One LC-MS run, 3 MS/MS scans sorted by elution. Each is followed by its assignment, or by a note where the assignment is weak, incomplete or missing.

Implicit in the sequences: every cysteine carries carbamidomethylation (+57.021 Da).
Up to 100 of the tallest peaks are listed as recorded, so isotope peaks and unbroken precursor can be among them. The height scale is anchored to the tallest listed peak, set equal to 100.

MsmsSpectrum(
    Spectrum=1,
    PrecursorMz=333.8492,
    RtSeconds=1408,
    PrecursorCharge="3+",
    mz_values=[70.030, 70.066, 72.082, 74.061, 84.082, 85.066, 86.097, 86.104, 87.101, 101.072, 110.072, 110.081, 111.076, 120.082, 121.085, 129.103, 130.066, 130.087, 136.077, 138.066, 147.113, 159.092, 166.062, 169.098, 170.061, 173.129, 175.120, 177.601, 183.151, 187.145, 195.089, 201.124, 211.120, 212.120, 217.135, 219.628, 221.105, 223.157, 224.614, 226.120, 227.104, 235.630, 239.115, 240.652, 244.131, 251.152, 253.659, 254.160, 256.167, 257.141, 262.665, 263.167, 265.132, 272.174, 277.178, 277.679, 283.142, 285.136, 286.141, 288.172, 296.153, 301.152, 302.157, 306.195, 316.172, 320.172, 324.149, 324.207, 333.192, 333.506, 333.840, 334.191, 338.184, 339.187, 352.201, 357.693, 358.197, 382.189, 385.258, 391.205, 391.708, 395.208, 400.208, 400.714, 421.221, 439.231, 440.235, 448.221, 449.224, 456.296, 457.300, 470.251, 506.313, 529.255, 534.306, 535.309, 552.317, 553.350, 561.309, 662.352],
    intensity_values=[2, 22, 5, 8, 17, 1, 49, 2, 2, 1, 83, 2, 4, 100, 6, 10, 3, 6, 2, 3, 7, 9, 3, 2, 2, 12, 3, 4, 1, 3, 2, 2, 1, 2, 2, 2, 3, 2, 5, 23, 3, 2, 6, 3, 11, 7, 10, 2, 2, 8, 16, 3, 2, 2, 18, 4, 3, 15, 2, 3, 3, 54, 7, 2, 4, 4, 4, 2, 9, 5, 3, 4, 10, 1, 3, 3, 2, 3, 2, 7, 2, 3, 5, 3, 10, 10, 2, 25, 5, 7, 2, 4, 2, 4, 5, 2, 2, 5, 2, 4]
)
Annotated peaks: none made
Candidate: not identified

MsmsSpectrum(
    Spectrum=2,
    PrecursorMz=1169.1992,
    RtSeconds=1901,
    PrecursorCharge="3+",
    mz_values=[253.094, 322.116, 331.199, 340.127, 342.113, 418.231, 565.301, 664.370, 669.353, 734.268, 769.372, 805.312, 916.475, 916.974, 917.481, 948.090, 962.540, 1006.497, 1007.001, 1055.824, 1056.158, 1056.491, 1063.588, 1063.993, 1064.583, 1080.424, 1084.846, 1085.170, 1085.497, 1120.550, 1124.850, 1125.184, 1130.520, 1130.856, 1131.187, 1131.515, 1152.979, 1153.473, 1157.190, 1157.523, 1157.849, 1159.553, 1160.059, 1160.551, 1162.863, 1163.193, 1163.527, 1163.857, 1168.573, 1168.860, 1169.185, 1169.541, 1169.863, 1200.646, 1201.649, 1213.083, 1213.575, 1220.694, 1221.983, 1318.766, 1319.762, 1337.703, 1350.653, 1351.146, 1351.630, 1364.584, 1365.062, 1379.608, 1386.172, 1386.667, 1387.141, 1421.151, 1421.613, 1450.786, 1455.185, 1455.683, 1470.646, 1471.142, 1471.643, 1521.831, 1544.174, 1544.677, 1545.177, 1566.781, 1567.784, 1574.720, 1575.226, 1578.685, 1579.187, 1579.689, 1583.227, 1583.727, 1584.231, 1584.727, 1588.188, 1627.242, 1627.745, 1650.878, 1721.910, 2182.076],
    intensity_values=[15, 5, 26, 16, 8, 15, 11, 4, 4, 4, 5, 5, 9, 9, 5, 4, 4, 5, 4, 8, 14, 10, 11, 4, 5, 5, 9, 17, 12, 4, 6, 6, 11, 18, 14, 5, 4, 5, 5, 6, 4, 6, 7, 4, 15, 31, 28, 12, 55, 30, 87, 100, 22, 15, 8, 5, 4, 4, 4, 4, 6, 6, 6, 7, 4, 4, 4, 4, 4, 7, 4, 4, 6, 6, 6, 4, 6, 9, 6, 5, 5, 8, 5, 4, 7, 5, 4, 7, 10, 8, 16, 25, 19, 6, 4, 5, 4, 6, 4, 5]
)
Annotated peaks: none made
Candidate: unidentified

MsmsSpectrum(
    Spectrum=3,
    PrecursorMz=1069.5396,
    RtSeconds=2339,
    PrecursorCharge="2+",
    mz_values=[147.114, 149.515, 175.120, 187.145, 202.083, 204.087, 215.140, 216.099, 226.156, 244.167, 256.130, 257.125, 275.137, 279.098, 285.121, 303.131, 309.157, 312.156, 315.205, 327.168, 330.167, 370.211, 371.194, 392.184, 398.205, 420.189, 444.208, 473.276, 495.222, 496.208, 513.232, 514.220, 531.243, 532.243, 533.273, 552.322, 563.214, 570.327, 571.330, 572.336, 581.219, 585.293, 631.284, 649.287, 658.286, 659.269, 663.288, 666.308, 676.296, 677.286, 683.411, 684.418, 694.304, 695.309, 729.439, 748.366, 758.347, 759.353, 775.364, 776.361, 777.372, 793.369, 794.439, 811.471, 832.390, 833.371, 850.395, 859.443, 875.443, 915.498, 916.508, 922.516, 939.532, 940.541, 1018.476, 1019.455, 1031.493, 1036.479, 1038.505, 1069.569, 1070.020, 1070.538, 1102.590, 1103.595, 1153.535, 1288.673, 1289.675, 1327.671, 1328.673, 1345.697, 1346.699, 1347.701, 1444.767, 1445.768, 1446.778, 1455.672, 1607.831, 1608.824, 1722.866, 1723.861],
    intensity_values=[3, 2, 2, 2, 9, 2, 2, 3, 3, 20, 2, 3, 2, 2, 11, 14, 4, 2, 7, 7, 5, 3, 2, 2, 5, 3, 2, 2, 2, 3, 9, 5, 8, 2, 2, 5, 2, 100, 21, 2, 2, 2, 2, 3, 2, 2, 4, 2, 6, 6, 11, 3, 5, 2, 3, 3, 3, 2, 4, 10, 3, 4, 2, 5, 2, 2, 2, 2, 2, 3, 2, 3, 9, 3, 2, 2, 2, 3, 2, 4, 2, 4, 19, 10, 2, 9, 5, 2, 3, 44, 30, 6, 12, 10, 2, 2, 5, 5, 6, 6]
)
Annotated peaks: none made
Candidate: no reliable match

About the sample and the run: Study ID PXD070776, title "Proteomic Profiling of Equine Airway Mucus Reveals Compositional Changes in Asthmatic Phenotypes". The sample comes from Equus caballus. Conditions of this sample: material: airway mucus from bronchoalveolar lavage fluid; extract: Alcian Blue precipitated mucus pellet, FASP tryptic digest. Peptides were produced with trypsin as the protease. Fragmentation: HCD; instrument: Q Exactive HF.